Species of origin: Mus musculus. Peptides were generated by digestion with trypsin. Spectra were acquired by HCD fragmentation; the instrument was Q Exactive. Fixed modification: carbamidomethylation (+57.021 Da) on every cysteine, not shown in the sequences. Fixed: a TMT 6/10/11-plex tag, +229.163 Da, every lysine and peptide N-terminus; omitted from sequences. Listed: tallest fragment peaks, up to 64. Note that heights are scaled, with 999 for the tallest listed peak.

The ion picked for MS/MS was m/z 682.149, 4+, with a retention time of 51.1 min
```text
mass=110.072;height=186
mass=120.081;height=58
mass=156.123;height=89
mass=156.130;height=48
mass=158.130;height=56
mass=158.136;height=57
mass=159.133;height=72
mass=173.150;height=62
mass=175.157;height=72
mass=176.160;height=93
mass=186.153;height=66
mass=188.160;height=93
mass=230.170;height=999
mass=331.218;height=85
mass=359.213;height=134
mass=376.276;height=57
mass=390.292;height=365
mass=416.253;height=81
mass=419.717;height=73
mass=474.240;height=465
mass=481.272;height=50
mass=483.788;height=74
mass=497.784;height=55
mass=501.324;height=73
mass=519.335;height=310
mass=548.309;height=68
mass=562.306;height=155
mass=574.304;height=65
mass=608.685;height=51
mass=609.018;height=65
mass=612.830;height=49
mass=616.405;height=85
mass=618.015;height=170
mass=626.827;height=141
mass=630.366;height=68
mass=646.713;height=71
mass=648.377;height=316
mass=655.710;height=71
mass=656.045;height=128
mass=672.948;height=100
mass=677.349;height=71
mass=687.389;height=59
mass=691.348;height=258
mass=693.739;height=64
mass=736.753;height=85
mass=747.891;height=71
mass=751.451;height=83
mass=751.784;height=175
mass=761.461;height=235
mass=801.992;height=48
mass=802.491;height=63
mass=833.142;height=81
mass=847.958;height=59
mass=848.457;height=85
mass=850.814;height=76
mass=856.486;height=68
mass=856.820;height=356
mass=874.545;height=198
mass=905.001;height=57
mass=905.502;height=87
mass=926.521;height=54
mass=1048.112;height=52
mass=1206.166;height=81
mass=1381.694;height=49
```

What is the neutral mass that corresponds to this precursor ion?
It is 2724.567 Da, since (m/z − 1.00728) × 4 gives that value.

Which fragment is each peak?
230.170 [whole tag] | 474.240 [b2] | 648.377 [y3] | 519.335 [y2] | 691.348 [b7²⁺] | 761.461 [y4] | 874.545 [y5] | 751.784 [y12³⁺ 13C] | 618.015 [b9³⁺] | 562.306 [b5²⁺] | 626.827 [b6²⁺] | 359.213 [b1] | 656.045 [b10³⁺ 13C] | 672.948 [y7²⁺] | 331.218 [a1] | 616.405 [y6²⁺] | 751.451 [y12³⁺] | 416.253 [b3²⁺] | 501.324 [y2-H2O] | 655.710 [b10³⁺] | 747.891 [b8²⁺] | 630.366 [y3-H2O] | 802.491 [y9²⁺ 13C] | 376.276 [y1] | 497.784 [b4²⁺] | 926.521 [b9²⁺] | 1381.694 [b7] | 801.992 [y9²⁺]

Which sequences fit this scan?
EDKYEEEIKLLEE(me)K
Certainty: fairly confident
Alternative assignments: none in contention

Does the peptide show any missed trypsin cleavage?
2, namely after K3 and K9.

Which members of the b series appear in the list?
b1, b2, b3, b4, b5, b6, b7, b8, b9 and b10.

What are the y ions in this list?
y1, y2, y3, y4, y5, y6, y7, y9 and y12.